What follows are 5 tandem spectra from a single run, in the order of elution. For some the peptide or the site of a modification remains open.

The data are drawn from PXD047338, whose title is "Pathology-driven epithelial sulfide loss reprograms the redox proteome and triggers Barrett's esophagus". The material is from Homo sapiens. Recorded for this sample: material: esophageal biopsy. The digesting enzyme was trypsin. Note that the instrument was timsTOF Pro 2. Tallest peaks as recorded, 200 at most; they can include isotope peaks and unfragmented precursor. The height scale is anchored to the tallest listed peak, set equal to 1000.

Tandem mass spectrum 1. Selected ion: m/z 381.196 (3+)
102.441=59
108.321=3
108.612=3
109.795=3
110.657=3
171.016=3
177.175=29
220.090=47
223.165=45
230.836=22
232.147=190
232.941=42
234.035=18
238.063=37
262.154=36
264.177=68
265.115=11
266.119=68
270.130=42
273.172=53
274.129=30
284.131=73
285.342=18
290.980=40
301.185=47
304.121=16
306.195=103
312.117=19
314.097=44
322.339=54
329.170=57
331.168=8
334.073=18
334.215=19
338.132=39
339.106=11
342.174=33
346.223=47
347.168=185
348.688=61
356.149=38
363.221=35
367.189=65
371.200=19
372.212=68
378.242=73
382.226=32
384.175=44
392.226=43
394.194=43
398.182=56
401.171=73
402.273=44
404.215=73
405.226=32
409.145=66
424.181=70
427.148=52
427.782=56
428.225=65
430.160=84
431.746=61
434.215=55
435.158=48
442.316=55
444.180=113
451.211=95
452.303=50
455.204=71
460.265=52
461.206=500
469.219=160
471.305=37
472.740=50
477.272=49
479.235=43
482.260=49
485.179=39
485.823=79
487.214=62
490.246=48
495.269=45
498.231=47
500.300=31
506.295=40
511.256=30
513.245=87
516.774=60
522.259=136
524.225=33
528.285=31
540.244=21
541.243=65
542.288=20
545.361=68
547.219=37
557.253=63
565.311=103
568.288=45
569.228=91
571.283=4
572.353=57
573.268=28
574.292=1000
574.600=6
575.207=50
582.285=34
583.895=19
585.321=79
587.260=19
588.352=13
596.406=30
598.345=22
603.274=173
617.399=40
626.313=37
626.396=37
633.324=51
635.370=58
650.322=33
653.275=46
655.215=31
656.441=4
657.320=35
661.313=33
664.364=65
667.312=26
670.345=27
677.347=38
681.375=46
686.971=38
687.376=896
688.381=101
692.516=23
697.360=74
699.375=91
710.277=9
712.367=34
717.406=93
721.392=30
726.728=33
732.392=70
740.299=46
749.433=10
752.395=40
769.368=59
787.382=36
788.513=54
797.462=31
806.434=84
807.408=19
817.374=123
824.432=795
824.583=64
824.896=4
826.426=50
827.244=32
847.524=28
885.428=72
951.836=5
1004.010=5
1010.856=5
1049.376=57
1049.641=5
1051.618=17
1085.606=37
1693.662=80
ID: VAM[+15.9949]HILNN[+0.9840]GR, highly likely, 85%; else anything else, less likely, 15%
Theoretical neutral mass: 1140.5710 Da
Explained intensity: 37%
Cleavages seen: 5 of 9
What each peak is: y5 (574.292); y6 (687.376); y7 (824.432); y4 (461.206); y3 (347.168); internal-AM[+15.9949]HI (469.219); y4-NH3 (444.180); y6 isotope (688.381); y9-NH3^2 (513.245); b4 (455.204); internal-M[+15.9949]HI (398.182); b6 (681.375); b5 (568.288); y6-NH3 (670.345); y7-NH3 (807.408)

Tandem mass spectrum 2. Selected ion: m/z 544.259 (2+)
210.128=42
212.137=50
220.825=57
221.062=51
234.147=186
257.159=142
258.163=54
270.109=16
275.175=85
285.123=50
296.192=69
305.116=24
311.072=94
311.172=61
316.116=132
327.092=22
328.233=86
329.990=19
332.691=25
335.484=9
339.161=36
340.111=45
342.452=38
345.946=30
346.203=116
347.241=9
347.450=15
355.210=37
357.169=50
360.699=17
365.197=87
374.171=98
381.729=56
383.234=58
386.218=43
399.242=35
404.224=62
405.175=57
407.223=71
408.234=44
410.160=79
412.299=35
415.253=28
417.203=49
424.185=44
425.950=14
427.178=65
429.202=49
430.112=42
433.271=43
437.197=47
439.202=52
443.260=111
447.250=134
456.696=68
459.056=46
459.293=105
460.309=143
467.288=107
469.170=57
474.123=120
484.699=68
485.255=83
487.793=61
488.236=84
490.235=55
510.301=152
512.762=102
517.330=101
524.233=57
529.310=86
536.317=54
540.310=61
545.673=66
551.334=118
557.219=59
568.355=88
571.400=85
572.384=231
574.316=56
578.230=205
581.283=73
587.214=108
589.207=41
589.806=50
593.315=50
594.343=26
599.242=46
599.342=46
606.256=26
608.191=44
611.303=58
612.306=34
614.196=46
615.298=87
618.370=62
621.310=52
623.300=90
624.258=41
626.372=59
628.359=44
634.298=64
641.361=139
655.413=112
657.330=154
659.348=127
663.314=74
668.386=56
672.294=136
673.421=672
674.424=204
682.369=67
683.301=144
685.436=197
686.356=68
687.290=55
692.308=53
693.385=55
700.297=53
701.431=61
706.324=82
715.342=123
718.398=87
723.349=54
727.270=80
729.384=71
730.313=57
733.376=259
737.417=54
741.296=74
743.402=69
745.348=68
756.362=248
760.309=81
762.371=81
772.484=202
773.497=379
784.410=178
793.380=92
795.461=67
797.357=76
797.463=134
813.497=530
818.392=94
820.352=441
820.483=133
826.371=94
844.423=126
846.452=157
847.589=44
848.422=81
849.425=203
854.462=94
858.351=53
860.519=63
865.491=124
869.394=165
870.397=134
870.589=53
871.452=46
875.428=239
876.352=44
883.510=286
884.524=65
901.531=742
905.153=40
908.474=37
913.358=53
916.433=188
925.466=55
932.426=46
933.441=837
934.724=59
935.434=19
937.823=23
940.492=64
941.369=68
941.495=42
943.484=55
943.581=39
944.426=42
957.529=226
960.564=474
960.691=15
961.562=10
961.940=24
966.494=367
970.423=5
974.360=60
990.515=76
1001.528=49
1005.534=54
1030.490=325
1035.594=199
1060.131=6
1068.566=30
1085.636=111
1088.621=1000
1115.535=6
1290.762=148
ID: GPLM[+31.9898]M[+15.9949]YISK, highly likely, 90%
Theoretical neutral mass: 1086.5090 Da
Explained intensity: 15%
Cleavages seen: 7 of 8
What each peak is: y7 (933.441); y6 (820.352); y8-CH4SO (966.494); y8 (1030.490); y6-CH4SO (756.362); b5 (578.230); y7-NH3 (916.433); y2 (234.147); y5 (657.330); y4 (510.301); b6 (741.296)

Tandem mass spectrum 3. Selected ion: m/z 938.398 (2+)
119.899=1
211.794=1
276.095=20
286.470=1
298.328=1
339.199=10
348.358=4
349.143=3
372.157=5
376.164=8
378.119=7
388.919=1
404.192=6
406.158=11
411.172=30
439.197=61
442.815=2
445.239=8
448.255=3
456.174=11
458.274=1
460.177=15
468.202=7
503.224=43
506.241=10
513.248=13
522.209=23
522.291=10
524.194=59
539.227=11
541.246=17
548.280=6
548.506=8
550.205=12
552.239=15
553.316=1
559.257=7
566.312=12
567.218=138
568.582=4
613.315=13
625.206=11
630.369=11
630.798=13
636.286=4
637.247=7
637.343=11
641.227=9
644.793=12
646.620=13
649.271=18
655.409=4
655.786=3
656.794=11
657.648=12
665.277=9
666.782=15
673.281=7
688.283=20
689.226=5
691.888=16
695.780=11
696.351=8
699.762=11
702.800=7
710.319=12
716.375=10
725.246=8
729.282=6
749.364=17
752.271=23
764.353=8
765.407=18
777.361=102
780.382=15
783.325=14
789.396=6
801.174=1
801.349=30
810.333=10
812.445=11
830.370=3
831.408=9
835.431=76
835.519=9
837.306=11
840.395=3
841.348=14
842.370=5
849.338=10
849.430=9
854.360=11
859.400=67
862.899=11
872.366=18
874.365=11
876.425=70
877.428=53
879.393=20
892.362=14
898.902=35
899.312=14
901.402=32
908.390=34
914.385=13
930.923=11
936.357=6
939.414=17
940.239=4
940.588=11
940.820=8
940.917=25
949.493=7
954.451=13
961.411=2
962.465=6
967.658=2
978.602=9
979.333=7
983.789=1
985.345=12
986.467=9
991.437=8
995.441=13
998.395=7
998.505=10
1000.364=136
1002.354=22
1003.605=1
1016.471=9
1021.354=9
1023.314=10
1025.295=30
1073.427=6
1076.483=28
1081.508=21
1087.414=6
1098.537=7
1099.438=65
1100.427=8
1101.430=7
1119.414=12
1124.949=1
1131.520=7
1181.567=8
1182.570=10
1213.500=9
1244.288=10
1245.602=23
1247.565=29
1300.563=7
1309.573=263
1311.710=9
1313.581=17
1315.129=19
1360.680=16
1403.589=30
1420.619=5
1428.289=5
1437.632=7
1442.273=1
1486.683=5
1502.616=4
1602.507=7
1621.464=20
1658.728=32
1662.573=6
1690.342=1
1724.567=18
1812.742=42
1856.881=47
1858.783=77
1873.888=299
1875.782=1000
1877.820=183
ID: AM[+15.9949]GYQPLVTM[+31.9898]DDAMER, less likely, 35%; else anything else, more likely than not, 65%
What each peak is: precursor (1875.782); y11 (1309.573); b5 (567.218); y8 (1000.364); b7 (777.361); b8 (876.425); b8-NH3 (859.400); y9 (1099.438); b8 isotope (877.428); b5-CH4SO (503.224); b3 (276.095); a7 (749.364); y7 (899.312); y12-H2O^2 (710.319); b5-NH3 (550.205); a5 (539.227); y4 (506.241); internal-QPL (339.199); y12 (1437.632); y12-NH3 (1420.619)

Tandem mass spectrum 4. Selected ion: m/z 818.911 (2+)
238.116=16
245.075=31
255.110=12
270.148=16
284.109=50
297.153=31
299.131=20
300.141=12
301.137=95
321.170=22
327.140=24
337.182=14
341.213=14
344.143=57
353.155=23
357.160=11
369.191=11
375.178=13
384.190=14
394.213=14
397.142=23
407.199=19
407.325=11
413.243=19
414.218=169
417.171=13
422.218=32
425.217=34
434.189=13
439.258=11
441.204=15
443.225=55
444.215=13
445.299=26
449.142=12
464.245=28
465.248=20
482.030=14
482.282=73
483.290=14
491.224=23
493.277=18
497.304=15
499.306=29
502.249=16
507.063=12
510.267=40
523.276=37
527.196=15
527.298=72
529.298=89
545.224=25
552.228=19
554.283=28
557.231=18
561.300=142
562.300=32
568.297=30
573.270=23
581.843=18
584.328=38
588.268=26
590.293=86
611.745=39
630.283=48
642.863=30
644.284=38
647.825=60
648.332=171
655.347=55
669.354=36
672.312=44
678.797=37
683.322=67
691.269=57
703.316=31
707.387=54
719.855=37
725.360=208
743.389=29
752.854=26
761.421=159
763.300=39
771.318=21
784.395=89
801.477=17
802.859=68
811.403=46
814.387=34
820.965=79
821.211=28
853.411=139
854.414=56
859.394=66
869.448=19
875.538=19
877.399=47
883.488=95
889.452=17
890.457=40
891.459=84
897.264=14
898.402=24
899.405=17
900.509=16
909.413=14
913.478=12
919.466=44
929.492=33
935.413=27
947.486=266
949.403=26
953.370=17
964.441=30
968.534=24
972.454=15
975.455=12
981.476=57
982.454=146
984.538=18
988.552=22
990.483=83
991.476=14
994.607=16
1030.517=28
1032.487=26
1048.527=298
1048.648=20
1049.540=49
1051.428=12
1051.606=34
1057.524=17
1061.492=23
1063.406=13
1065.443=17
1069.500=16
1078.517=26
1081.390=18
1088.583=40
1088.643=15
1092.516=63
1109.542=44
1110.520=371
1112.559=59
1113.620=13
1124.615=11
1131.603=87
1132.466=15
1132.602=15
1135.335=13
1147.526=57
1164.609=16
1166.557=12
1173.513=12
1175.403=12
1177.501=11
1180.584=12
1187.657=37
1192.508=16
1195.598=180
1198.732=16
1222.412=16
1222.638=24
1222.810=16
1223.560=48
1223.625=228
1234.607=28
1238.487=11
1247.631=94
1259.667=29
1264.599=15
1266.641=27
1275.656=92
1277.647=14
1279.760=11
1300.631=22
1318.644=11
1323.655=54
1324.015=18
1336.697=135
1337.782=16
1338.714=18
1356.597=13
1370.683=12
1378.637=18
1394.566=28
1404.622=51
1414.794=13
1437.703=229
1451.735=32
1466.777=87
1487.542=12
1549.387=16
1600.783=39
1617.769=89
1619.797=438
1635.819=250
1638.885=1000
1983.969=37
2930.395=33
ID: WNLLQQ[+0.9840]QTTTTSSK, highly likely, 90%; else WNLLQ[+0.9840]QQTTTTSSK, less likely, 10%
The fragments leave the site open.
Theoretical neutral mass: 1635.8104 Da
Explained intensity: 19%
Cleavages seen: 9 of 13
What each peak is, assuming the first: y10 (1110.520); y11 (1223.625); y7 (725.360); b3 (414.218); y9 (982.454); y8 (853.411); y12 (1336.697); b6 (784.395); b4 (527.298); y10-H2O (1092.516); y8 isotope (854.414); b5 (655.347); b4-NH3 (510.267); y5 (523.276); y4 (422.218); y9-H2O (964.441); y3 (321.170)

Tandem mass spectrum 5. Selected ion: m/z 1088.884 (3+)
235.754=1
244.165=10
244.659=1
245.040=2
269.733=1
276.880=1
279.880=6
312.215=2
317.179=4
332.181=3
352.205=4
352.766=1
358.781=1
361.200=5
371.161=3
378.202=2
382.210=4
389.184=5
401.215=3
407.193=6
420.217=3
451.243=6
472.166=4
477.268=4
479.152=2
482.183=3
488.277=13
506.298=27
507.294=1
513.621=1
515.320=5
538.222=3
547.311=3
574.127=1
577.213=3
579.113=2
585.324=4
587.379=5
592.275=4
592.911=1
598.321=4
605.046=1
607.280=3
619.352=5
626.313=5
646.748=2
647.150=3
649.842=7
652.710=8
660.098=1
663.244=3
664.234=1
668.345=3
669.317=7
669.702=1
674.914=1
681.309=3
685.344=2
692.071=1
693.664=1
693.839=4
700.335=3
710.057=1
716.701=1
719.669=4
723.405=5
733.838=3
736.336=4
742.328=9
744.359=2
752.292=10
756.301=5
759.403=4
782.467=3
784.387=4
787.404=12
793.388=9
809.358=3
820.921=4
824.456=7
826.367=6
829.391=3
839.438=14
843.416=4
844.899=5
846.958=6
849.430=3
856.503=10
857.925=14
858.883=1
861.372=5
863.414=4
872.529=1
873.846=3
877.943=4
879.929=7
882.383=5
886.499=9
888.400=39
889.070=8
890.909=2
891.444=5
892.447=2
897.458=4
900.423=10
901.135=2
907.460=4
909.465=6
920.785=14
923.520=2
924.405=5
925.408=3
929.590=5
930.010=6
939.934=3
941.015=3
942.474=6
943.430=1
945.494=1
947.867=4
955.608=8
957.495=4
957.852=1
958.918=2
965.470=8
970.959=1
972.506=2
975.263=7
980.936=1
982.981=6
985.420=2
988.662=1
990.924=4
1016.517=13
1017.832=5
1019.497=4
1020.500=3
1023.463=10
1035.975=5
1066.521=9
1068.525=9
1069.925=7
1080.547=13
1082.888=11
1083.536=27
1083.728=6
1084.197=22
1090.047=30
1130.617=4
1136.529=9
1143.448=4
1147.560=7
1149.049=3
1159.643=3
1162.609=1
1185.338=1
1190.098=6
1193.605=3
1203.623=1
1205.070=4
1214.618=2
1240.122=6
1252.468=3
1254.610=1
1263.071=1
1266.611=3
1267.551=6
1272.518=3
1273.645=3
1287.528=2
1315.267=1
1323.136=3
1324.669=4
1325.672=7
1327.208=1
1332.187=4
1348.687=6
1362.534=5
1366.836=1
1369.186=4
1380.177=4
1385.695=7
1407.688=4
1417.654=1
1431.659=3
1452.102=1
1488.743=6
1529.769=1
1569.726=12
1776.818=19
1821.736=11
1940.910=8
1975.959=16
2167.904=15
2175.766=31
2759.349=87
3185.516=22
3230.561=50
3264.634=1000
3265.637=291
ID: KYTLPPGVDPTQVSSSLSPEGTLTVEAPM[+15.9949]PK with a sodium ion in place of a proton (+21.982 Da) (unlocalised), less likely, 30%; else anything else, more likely than not, 70%
What each peak is: precursor (3264.634); precursor isotope (3265.637); y27 (2759.349); b4 (506.298); b4-H2O (488.277); y7 (787.404); precursor-H2O^3 (1082.888); y2 (244.165); b8 (856.503); y22^2 (1147.560); y8-CH4SO (824.456); y17^2 (891.444); y7-CH4SO (723.405); y27^2 (1380.177); y23^2 (1205.070); b11^2 (585.324); b16-NH3^2 (820.921); y13 (1407.688); y26-NH3^2 (1323.136); y24^2 (1254.610)